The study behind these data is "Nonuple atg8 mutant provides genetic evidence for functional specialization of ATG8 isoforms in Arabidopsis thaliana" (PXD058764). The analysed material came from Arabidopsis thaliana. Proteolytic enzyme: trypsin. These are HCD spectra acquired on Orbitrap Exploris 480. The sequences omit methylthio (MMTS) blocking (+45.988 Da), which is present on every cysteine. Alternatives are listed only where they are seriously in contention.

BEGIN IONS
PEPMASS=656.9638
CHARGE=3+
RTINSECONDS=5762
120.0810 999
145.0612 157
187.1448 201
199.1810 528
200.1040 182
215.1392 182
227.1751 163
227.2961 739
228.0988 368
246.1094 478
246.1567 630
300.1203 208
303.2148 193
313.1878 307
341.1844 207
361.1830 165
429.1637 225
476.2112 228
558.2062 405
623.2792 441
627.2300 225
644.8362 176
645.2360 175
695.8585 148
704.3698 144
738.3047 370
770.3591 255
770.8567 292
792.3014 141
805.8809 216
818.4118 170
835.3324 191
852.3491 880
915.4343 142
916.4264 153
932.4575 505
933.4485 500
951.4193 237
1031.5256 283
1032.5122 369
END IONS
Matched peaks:
immonium F	120.0810
a2+	199.1810
b2+	227.1751
y2+	246.1567
internal PSD	300.1203
y3+	361.1830
internal PSDE	429.1637
y4+	476.2112
internal PSDEE	558.2062
y5+	623.2792
internal PSDEES	645.2360
y6+	738.3047
y7+	852.3491
y8+	951.4193
Proposed peptide: LLPSDEESFVNDFDDAR (prob. 99%)
Mods: none; Elemental formula: C85H125N21O33; Calculated monoisotopic mass: 1967.8749 Da; Precursor mass error: -2.7 ppm; Share of listed intensity explained: 45%; Bond coverage: 8 of 16; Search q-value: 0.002; Protein: Amino acid transporter AVT6E (AVT6E, Q9M8L9); Measured neutral mass: 1967.870 Da